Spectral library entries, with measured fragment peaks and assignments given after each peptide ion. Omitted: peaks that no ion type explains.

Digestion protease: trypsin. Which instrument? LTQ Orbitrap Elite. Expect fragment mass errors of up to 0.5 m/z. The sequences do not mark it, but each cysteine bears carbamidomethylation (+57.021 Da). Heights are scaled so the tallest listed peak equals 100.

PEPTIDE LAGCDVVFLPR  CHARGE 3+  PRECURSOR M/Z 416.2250
(175.09,100) y1
(224.02,13) b3-H2O
(242.08,52) b3
(255.16,12) y2-NH3
(259.14,49) b5++
(368.21,95) y3-NH3
(531.80,94) y9++
(567.30,76) y10++
Match probability: 95%